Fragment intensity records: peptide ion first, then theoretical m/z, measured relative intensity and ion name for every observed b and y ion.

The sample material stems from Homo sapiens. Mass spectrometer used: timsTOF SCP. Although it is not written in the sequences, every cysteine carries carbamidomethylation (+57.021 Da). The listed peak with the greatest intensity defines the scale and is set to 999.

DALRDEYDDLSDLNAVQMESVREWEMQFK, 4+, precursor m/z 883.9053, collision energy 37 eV
	{489.71, 999} [b8^2+]
	{577.28, 871} [y8^2+]
	{603.77, 926} [b10^2+]
	{647.28, 403} [b11^2+]
	{700.33, 935} [b6]
	{863.39, 394} [b7]
	{864.40, 623} [y13^2+]
	{913.93, 843} [y14^2+]
	{949.45, 861} [y15^2+]
	{1006.47, 715} [y16^2+]
	{1093.44, 779} [b9]
	{1206.53, 596} [b10]

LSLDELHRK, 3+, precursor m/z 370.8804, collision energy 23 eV
	{303.21, 606} [y2]
	{341.70, 999} [y5^2+]
	{399.22, 637} [y6^2+]
	{440.27, 606} [y3]
	{455.76, 924} [y7^2+]
	{499.27, 693} [y8^2+]
	{553.36, 450} [y4]
	{682.40, 144} [y5]
	{797.43, 337} [y6]
	{910.51, 500} [y7]

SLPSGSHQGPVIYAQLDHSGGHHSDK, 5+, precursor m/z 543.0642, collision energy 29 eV
	{349.17, 999} [y3]
	{369.17, 664} [y7^2+]
	{481.22, 604} [y9^2+]
	{486.23, 431} [y4]
	{524.26, 515} [b11^2+]
	{595.27, 395} [y11^2+]
	{623.29, 251} [y5]
	{680.31, 449} [y6]
	{694.82, 670} [y13^2+]
	{737.33, 467} [y7]
	{761.89, 557} [b15^2+]
	{776.35, 796} [y14^2+]
	{818.43, 407} [b16^2+]
	{824.36, 329} [y8]
	{832.89, 574} [y15^2+]
	{851.40, 592} [b9]
	{959.46, 293} [y18^2+]
	{1076.45, 371} [y10]